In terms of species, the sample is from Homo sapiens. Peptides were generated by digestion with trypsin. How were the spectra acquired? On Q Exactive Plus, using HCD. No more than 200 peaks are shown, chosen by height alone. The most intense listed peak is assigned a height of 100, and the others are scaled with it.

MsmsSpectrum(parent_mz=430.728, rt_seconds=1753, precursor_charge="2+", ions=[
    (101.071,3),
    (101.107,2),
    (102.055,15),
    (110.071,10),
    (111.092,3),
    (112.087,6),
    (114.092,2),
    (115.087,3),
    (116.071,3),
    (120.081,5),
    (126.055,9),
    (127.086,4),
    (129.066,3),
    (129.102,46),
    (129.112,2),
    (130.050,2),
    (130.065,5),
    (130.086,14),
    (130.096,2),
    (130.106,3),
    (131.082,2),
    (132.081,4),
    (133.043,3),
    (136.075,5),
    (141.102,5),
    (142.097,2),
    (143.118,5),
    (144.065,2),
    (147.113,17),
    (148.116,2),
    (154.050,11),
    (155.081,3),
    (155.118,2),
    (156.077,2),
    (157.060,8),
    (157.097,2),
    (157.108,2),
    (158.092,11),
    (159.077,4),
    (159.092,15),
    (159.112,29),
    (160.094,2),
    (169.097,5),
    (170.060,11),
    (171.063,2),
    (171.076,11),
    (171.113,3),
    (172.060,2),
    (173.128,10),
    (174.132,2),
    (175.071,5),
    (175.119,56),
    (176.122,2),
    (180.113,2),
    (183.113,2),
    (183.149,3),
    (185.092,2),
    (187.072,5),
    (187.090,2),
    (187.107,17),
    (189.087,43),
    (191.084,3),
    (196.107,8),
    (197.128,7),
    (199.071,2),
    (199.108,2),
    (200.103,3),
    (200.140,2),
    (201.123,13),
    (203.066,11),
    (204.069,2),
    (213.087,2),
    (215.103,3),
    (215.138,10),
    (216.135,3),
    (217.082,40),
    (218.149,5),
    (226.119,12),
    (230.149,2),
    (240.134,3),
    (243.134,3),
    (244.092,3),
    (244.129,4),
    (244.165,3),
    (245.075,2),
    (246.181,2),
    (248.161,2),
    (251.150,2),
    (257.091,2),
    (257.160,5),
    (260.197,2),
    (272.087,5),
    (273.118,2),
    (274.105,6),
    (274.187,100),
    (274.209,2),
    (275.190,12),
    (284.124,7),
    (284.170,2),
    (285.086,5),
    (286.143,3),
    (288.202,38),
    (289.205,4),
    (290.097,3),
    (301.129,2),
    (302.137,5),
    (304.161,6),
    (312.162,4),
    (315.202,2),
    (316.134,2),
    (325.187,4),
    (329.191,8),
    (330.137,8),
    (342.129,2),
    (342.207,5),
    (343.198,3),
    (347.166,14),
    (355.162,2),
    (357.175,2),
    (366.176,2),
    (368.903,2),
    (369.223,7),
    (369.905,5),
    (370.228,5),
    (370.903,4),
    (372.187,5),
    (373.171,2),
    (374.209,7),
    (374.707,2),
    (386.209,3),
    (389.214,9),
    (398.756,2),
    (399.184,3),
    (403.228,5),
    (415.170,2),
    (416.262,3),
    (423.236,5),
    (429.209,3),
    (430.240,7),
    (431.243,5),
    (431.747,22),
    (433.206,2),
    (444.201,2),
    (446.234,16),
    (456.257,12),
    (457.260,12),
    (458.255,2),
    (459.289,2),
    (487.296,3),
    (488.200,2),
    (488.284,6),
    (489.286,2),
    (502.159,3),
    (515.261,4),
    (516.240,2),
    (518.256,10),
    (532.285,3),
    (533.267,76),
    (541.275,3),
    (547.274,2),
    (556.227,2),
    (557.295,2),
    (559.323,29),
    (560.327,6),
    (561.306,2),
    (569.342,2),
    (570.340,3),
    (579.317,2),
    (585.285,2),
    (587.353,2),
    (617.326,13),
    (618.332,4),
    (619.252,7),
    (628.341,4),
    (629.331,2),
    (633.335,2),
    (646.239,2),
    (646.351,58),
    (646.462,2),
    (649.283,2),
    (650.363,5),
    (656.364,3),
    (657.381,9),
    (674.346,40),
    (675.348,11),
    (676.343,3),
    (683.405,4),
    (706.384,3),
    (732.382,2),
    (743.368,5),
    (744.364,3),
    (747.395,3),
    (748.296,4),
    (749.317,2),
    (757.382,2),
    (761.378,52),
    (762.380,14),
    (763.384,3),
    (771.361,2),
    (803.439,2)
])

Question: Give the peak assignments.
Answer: 112.087 immonium R-NH3; 129.112 immonium R; 157.108 y1-H2O; 158.092 y1-NH3; 159.112 a2; 169.097 b2-H2O; 175.119 y1; 176.122 y1+i; 187.107 b2; 257.160 y2-NH3; 274.105 internal-SDA; 274.187 y2; 275.190 y2+i; 284.124 b3-H2O; 302.137 b3; 355.162 b4-H2O; 372.187 y3-NH3; 373.171 b4; 389.214 y3; 488.284 y4; 489.286 y4+i; 559.323 y5; 560.327 y5+i; 674.346 y6; 675.348 y6+i; 743.368 y7-H2O; 744.364 y7-H2O+i; 761.378 y7; 762.380 y7+i; 763.384 y7+2i

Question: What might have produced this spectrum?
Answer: VSDAVDVR
Confidence: very strong

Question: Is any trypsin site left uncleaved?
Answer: No missed sites.

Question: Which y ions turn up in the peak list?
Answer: y1, y2, y3, y4, y5, y6 and y7.

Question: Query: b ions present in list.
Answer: b2, b3 and b4.

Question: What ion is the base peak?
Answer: The ion y2 gives the peak at m/z 274.187; it corresponds to the last 2 residues (VR), charge 1+.